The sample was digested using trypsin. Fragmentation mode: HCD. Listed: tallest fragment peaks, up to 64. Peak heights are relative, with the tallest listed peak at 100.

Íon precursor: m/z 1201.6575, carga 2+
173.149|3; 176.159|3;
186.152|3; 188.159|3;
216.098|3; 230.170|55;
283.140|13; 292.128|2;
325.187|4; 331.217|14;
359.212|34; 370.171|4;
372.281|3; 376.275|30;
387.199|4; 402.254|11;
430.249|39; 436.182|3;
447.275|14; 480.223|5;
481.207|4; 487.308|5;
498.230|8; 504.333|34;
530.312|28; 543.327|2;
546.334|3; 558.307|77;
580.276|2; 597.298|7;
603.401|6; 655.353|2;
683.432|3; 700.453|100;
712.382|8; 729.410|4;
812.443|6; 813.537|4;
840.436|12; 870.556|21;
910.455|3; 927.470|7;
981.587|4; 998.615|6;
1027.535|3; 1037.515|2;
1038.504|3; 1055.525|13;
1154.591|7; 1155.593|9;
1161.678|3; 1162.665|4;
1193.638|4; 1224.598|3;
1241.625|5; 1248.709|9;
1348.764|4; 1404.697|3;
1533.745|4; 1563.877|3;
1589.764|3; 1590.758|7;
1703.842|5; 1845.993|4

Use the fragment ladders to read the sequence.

A neutral mass of 2401.300 Da follows from the precursor at m/z 1201.6575 with charge 2+.

We read the y series from the C-terminus, starting from water plus a proton (19.018):
y1 376.275: +357.257 = K(+229.16)
y2 504.333: +128.058 = Q
y3 603.401: +99.068 = V
y4 700.453: +97.052 = P
y5 813.537: +113.084 = L/I
y6 870.556: +57.019 = G
y7 998.615: +128.059 = Q
y8 1161.678: +163.063 = Y
y9 1248.709: +87.031 = S
Interval from the last y ion to the full peptide (MH+): 1153.60 = a stretch that the mass alone does not identify

The b-ion series, read from the N-terminus, with a start of 1.007 (one proton):
b1 359.212: +358.205 = E with the terminal +229.16
b2 430.249: +71.037 = A
b3 558.307: +128.058 = Q
b4 655.353: +97.046 = P
b5 712.382: +57.029 = G
b6 840.436: +128.054 = Q
b7 927.470: +87.034 = S
b8 1055.525: +128.055 = Q
b9 1154.591: +99.066 = V
b10 1241.625: +87.034 = S
b11 1404.697: +163.072 = Y
b13 1589.764: +185.067 = a mass that would fit A + N, or G + Q

For the matched peptide, [TMT6plex]-EAQPGQSQVSYQGLPVQK[TMT6plex], the calculated mass is 2401.301 Da. Note that the steps do not separate L from I.

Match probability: 99%
Assigned peaks: int QS 216.098, tag ion 230.170, int QPG 283.140, int YQ 292.128, int PVQ 325.187, a1 331.217, b1 359.212, int PGQS 370.171, y1 376.275, a2 402.254, b2 430.249, int SYQG 436.182, y2-NH3 487.308, int PGQSQ 498.230, y2 504.333, a3 530.312, b3 558.307, int PGQSQV 597.298, y3 603.401, b4 655.353, y4-NH3 683.432, y4 700.453, b5 712.382, y11-H2O^2 729.410, a6 812.443, y5 813.537, b6 840.436, y6 870.556, b7 927.470, y7-NH3 981.587, y7 998.615, a8 1027.535, b8-H2O 1037.515, b8-NH3 1038.504, b8 1055.525, b9 1154.591, b9 13C 1155.593, y8 1161.678, b10-NH3 1224.598, b10 1241.625, y9 1248.709, b11 1404.697, b13 1589.764